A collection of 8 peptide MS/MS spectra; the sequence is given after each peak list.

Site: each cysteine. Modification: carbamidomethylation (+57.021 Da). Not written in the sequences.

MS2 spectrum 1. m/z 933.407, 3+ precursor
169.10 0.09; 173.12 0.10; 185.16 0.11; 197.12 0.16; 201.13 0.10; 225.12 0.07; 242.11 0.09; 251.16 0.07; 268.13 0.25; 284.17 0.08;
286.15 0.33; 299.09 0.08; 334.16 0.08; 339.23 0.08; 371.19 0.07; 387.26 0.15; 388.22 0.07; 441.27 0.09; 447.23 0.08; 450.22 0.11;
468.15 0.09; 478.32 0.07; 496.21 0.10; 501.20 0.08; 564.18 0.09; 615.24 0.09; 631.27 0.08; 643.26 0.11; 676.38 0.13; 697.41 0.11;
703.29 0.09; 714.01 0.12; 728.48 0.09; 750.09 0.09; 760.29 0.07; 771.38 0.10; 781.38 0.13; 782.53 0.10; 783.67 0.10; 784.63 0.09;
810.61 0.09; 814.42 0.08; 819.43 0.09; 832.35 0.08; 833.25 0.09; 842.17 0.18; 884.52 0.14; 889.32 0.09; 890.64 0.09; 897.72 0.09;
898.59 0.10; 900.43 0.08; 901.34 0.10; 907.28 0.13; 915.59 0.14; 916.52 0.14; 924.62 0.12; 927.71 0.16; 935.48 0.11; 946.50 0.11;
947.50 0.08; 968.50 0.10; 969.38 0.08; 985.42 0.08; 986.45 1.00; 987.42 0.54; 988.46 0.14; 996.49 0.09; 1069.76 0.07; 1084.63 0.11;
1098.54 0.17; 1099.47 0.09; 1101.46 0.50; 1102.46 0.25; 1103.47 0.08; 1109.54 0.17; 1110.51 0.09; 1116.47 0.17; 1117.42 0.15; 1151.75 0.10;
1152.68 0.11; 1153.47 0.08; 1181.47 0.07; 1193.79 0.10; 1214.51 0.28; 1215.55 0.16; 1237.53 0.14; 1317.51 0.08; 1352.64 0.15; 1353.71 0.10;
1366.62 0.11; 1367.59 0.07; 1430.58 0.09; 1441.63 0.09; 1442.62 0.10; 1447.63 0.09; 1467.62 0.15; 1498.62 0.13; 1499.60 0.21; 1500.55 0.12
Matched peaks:
- 185.16: y1
- 286.15: y2
- 631.27: y5
- 760.29: y6
- 889.32: y7
- 986.45: y8
- 1101.46: y9
- 1214.51: y10
- 842.17: y14++
- 201.13: b2
- 496.21: b5
- 643.26: b6
- 771.38: b7
- 900.43: b8
- 1116.47: b10
- 1447.63: b13
- 1084.63: b19++
- 268.13: y2-H2O
- 284.17: b3-H2O
- 478.32: b5-H2O
- 946.50: b17-H2O++
- 173.12: a2
- 615.24: a6
- 927.71: prec-H2O+++
- 1102.46: y9 isotope
- 1117.42: b10 isotope
- 1215.55: y10 isotope
Peptide matches: {"EATGHFQESEPFSHIDPEESEETR[Label:13C(6)15N(4)]": "99%"}
Backbone bonds with an ion: 15 of 23; Protein's organism: Homo sapiens

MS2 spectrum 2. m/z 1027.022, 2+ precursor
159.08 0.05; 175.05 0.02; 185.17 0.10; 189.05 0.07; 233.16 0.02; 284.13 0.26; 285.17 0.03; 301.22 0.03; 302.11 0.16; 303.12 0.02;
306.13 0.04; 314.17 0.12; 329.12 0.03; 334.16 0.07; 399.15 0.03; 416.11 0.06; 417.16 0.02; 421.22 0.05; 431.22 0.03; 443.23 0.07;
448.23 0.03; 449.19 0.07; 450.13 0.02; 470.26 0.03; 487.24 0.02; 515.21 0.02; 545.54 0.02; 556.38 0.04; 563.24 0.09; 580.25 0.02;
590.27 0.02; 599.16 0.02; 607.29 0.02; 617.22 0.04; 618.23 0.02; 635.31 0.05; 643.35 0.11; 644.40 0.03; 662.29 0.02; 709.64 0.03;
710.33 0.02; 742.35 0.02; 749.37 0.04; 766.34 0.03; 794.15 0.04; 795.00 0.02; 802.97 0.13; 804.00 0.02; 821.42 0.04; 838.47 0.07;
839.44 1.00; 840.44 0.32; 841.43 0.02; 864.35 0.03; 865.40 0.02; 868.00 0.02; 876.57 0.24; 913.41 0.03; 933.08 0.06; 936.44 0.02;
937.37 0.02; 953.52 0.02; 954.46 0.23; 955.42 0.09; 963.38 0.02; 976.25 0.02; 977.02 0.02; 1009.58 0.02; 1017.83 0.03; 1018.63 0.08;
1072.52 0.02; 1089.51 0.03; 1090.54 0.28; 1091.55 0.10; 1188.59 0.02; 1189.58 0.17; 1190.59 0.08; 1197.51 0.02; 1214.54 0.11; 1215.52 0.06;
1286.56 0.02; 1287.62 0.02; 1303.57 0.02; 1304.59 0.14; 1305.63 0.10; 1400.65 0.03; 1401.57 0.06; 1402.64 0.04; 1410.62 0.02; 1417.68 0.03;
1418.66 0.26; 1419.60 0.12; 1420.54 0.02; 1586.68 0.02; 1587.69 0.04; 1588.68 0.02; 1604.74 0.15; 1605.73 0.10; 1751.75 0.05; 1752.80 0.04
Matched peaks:
- 185.17: y1
- 314.17: y2
- 443.23: y3
- 556.38: y4
- 643.35: y5
- 742.35: y6
- 839.44: y7
- 954.46: y8
- 1090.54: y9
- 1189.58: y10
- 1304.59: y11
- 1418.66: y12
- 1604.74: y13
- 802.97: y13++
- 1751.75: y14
- 876.57: y14++
- 933.08: y15++
- 189.05: b2
- 302.11: b3
- 449.19: b4
- 635.31: b5
- 749.37: b6
- 864.35: b7
- 963.38: b8
- 1214.54: b10
- 821.42: y7-H2O
- 936.44: y8-H2O
- 937.37: y8-NH3
- 1072.52: y9-H2O
- 1286.56: y11-H2O
- 1400.65: y12-H2O
- 1401.57: y12-NH3
- 1587.69: y13-NH3
- 284.13: b3-H2O
- 431.22: b4-H2O
- 617.22: b5-H2O
- 1197.51: b10-NH3
- 421.22: a4
- 159.08: immonium W
- 450.13: b4 isotope
- 618.23: b5-H2O isotope
- 644.40: y5 isotope
- 840.44: y7 isotope
- 865.40: b7 isotope
- 955.42: y8 isotope
- 1091.55: y9 isotope
- 1190.59: y10 isotope
- 1215.52: b10 isotope
- 1305.63: y11 isotope
- 1402.64: y12-NH3 isotope
- 1419.60: y12 isotope
- 1588.68: y13-NH3 isotope
- 1605.73: y13 isotope
- 1752.80: y14 isotope
Peptide matches: {"TSIFWNDVK[Label:13C(6)15N(2)]DPVSIEER[Label:13C(6)15N(4)]": "99%"}
Backbone bonds with an ion: 15 of 16; Protein's organism: Homo sapiens

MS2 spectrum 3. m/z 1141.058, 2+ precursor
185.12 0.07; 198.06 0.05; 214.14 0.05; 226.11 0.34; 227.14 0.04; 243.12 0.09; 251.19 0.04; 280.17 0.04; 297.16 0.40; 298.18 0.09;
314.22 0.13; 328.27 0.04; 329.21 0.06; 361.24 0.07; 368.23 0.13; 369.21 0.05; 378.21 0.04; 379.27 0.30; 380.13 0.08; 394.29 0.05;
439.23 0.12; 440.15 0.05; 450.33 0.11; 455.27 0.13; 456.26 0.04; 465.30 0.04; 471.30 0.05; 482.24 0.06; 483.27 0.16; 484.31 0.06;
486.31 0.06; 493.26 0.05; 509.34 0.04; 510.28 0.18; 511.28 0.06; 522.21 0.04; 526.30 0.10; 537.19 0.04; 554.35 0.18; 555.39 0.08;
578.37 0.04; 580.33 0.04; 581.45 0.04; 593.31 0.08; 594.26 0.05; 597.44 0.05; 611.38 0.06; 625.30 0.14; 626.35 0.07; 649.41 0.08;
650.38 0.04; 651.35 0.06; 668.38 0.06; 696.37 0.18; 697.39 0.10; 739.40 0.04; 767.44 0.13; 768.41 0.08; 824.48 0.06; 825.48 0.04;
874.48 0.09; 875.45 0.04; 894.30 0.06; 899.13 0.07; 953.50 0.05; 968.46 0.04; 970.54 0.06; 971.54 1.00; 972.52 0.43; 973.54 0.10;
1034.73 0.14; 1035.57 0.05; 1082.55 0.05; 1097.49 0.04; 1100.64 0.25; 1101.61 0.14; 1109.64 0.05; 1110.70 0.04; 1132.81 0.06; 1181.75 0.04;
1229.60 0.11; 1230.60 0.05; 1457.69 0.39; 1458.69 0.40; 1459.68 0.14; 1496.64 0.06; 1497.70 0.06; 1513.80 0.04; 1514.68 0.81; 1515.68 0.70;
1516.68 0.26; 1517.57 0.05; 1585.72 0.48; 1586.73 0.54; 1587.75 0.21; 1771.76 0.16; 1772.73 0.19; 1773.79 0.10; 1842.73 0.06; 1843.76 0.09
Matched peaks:
- 185.12: y1
- 379.27: y3
- 450.33: y4
- 578.37: y5
- 649.41: y6
- 874.48: y8
- 971.54: y9
- 1100.64: y10
- 1229.60: y11
- 1457.69: y13
- 1514.68: y14
- 1585.72: y15
- 1771.76: y16
- 1034.73: y19++
- 214.14: b3
- 439.23: b5
- 510.28: b6
- 696.37: b7
- 767.44: b8
- 824.48: b9
- 361.24: y3-H2O
- 953.50: y9-H2O
- 1082.55: y10-H2O
- 1496.64: y14-H2O
- 493.26: b6-NH3
- 482.24: a6
- 668.38: a7
- 739.40: a8
- 380.13: y3 isotope
- 440.15: b5 isotope
- 511.28: b6 isotope
- 650.38: y6 isotope
- 697.39: b7 isotope
- 768.41: b8 isotope
- 825.48: b9 isotope
- 875.45: y8 isotope
- 972.52: y9 isotope
- 1101.61: y10 isotope
- 1230.60: y11 isotope
- 1458.69: y13 isotope
- 1515.68: y14 isotope
- 1586.73: y15 isotope
- 1772.73: y16 isotope
Peptide matches: {"AAAPQAWAGPMEEPPQAQAPPR[Label:13C(6)15N(4)]": "99%"}
Backbone bonds with an ion: 15 of 21; Protein's organism: Homo sapiens

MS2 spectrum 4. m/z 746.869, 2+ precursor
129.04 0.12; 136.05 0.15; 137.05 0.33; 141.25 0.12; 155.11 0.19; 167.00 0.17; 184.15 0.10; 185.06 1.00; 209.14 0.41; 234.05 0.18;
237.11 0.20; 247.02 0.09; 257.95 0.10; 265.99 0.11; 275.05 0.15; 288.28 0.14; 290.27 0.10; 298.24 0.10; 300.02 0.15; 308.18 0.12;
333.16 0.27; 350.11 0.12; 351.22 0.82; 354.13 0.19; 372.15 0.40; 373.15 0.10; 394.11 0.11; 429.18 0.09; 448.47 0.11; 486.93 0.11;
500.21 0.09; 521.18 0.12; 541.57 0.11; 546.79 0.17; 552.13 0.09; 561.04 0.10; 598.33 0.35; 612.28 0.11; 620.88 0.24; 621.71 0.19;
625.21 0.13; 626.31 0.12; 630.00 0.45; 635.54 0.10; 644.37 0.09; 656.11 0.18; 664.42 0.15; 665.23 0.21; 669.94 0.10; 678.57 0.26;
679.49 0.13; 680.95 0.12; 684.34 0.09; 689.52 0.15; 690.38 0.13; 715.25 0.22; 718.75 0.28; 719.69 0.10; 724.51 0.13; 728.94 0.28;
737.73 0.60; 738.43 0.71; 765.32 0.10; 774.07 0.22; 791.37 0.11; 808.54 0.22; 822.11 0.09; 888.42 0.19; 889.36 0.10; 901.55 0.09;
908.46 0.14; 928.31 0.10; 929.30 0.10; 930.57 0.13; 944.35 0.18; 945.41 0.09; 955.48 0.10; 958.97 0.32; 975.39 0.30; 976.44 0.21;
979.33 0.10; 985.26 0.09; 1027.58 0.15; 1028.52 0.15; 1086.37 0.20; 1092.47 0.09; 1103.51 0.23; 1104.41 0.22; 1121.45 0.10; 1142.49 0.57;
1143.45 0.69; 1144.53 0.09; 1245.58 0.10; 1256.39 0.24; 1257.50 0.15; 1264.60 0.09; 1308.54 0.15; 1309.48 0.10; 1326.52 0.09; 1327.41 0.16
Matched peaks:
- 185.06: y1
- 351.22: y2
- 1121.45: y9
- 630.00: y10++
- 372.15: b3
- 500.21: b4
- 644.37: b6
- 791.37: b7
- 928.31: b8
- 1027.58: b9
- 1142.49: b10
- 1308.54: b11
- 333.16: y2-H2O
- 684.34: y5-H2O
- 354.13: b3-H2O
- 737.73: prec-H2O++
- 373.15: b3 isotope
- 1309.48: b11 isotope
Peptide matches: {"YAHQSGFHVDR[Label:13C(6)15N(4)]R[Label:13C(6)15N(4)]": "99%"}
Backbone bonds with an ion: 9 of 11; Protein's organism: Homo sapiens

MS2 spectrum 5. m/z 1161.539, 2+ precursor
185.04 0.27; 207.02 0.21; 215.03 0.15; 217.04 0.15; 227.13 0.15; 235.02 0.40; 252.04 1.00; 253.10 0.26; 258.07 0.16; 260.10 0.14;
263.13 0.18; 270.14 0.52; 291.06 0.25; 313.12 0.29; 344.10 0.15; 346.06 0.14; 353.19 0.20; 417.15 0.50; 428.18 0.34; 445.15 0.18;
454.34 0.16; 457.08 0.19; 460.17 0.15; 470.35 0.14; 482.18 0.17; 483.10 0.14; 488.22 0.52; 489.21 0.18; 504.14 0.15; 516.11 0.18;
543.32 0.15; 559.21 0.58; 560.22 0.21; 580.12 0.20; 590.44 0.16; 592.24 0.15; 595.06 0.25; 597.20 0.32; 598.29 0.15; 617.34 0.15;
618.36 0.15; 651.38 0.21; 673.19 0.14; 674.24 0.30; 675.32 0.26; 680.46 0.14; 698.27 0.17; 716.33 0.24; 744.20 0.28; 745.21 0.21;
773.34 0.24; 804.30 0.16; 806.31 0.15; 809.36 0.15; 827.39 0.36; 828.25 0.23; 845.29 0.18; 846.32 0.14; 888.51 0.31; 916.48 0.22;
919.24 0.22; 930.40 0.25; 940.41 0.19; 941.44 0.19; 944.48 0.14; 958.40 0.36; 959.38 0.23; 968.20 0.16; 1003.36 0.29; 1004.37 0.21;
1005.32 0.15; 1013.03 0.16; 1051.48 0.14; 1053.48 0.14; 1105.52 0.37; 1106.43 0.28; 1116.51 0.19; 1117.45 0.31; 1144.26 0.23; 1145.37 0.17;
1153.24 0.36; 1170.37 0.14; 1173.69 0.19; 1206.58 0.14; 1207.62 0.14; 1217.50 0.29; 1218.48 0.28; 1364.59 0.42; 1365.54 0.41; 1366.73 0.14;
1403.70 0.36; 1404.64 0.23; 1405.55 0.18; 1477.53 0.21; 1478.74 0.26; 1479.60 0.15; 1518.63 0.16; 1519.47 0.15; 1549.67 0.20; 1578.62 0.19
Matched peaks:
- 270.14: y2
- 417.15: y3
- 488.22: y4
- 559.21: y5
- 674.24: y6
- 773.34: y7
- 888.51: y8
- 1003.36: y9
- 1116.51: y10
- 1217.50: y11
- 1364.59: y12
- 1477.53: y13
- 1578.62: y14
- 252.04: b2
- 353.19: b3
- 482.18: b4
- 597.20: b5
- 744.20: b6
- 845.29: b7
- 958.40: b8
- 1105.52: b9
- 1206.58: b10
- 1549.67: b13
- 235.02: b2-NH3
- 580.12: b5-NH3
- 940.41: b8-H2O
- 716.33: a6
- 930.40: a8
- 489.21: y4 isotope
- 560.22: y5 isotope
- 598.29: b5 isotope
- 959.38: b8 isotope
- 1004.37: y9 isotope
- 1106.43: b9 isotope
- 1218.48: y11 isotope
- 1365.54: y12 isotope
Peptide matches: {"HNTEDFTLFTLDDVDAAFDK[Label:13C(6)15N(2)]": "99%"}
Backbone bonds with an ion: 17 of 19; Protein's organism: Homo sapiens

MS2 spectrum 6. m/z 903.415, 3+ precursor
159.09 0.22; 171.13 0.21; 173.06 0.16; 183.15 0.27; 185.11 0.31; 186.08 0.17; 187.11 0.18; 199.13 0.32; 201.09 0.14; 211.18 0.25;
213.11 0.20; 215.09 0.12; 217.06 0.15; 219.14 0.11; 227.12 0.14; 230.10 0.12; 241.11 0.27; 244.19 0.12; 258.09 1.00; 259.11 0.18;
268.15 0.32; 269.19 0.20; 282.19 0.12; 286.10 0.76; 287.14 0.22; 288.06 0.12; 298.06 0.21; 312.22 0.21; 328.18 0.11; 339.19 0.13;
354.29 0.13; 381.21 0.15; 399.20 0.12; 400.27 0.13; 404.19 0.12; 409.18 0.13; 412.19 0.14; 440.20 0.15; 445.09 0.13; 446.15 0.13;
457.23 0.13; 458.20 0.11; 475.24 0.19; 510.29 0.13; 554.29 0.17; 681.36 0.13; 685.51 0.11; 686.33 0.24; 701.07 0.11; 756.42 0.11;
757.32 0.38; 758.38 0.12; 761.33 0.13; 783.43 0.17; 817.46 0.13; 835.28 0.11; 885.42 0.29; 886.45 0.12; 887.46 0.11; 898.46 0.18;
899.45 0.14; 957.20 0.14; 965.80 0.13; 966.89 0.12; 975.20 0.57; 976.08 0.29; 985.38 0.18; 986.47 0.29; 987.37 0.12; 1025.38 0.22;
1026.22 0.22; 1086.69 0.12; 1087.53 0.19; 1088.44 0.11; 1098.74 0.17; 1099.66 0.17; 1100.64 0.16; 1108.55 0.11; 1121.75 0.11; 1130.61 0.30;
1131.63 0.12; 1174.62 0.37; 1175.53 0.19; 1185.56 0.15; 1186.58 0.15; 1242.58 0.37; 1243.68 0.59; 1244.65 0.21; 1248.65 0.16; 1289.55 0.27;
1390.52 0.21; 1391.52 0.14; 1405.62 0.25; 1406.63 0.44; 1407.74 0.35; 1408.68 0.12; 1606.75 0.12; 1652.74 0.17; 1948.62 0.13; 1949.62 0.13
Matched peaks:
- 185.11: y1
- 409.18: y3
- 510.29: y4
- 757.32: y6
- 885.42: y7
- 1087.53: y9
- 1174.62: y10
- 1289.55: y11
- 1390.52: y12
- 975.20: y17++
- 1025.38: y18++
- 1130.61: y20++
- 286.10: b2
- 817.46: y14-H2O++
- 268.15: b2-H2O
- 258.09: a2
- 986.47: y8 or b8
- 159.09: immonium W
- 758.38: y6 isotope
- 886.45: y7 isotope
- 1088.44: y9 isotope
- 1175.53: y10 isotope
- 1391.52: y12 isotope
Peptide matches: {"WVYPLTPEANFTDSTTQSCTHSR[Label:13C(6)15N(4)]": "99%"}
Backbone bonds with an ion: 13 of 22; Protein's organism: Homo sapiens

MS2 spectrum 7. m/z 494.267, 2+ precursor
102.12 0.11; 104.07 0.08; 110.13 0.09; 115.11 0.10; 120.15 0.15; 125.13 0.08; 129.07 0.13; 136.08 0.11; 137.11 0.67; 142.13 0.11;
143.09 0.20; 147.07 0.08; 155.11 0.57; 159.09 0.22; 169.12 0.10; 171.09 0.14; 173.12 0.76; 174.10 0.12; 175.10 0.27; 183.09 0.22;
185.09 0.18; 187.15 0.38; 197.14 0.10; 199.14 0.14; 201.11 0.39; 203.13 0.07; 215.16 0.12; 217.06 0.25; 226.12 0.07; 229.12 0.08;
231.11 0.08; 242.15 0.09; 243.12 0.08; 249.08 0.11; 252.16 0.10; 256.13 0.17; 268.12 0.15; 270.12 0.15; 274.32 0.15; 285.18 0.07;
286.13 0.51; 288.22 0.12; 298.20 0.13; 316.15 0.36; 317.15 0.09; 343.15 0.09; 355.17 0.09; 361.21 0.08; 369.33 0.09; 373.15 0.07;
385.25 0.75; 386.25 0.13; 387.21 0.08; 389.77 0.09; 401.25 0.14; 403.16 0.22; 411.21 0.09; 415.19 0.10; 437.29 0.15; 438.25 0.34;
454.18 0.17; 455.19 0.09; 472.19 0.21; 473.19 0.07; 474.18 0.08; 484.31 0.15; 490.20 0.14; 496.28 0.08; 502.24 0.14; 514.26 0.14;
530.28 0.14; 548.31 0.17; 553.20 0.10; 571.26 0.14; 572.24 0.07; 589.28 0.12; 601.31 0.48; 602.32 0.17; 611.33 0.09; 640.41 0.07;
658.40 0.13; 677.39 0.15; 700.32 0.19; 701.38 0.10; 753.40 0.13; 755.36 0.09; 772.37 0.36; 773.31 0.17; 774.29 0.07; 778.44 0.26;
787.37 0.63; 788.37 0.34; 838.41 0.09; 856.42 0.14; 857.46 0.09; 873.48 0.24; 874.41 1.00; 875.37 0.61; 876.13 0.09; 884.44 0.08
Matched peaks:
- 155.11: y1
- 286.13: y2
- 385.25: y3
- 514.26: y4
- 601.31: y5
- 700.32: y6
- 787.37: y7
- 874.41: y8
- 201.11: b2
- 288.22: b3
- 474.18: b5
- 137.11: y1-H2O
- 268.12: y2-H2O
- 496.28: y4-H2O
- 856.42: y8-H2O
- 183.09: b2-H2O
- 270.12: b3-H2O
- 173.12: a2
- 104.07: immonium M
- 386.25: y3 isotope
- 602.32: y5 isotope
- 701.38: y6 isotope
- 788.37: y7 isotope
- 857.46: y8-H2O isotope
- 875.37: y8 isotope
Peptide matches: {"ISSVSEVMK[Label:13C(6)15N(2)]": "99%"}
Backbone bonds with an ion: 8 of 8; Protein's organism: Homo sapiens

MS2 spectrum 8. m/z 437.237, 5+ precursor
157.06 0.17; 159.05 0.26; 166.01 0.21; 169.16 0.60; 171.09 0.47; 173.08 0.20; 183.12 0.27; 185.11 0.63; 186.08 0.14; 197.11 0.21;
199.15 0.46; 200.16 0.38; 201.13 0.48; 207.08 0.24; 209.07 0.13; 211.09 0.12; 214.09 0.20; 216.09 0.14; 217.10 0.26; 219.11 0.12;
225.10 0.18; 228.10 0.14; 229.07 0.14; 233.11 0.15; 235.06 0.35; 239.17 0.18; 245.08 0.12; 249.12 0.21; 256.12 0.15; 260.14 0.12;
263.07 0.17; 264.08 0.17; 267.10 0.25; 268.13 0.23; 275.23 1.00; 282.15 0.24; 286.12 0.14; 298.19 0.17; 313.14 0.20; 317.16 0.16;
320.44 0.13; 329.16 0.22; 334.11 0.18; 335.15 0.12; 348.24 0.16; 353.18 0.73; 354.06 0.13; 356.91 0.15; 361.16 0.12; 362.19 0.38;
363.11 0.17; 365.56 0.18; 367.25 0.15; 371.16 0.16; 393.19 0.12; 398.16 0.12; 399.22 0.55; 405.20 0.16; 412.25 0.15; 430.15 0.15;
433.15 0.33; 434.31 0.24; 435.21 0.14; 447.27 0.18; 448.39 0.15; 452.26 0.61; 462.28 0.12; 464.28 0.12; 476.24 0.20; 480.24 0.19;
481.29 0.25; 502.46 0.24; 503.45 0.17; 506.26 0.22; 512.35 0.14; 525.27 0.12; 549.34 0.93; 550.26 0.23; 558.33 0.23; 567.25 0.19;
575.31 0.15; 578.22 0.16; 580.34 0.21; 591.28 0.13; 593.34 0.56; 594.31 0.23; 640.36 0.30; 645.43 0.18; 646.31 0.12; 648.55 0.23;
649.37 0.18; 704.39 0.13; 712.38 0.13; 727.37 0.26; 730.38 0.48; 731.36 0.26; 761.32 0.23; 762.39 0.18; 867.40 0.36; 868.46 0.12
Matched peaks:
- 185.11: y1
- 298.19: y2
- 435.21: y3
- 506.26: y4
- 593.34: y5
- 730.38: y6
- 867.40: y7
- 567.25: y9++
- 199.15: b2
- 362.19: b3
- 575.31: y5-H2O
- 712.38: y6-H2O
- 171.09: a2
- 433.15: b4 or y10+++
- 594.31: y5 isotope
- 731.36: y6 isotope
- 868.46: y7 isotope
Peptide matches: {"VVYALLNLYEHHHSAHLR[Label:13C(6)15N(4)]": "99%"}
Backbone bonds with an ion: 10 of 17; Protein's organism: Homo sapiens

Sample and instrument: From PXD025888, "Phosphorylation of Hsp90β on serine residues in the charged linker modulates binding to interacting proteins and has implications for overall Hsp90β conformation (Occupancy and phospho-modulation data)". Sample: Homo sapiens. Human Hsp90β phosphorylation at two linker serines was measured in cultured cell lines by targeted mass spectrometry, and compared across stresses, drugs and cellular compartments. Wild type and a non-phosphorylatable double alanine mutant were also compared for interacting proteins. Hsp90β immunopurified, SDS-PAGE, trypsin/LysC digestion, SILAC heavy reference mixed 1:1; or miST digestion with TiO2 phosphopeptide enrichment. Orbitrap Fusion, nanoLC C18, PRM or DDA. Which instrument? Orbitrap Fusion. Fragments were measured at unit resolution, so match them within 0.5 m/z.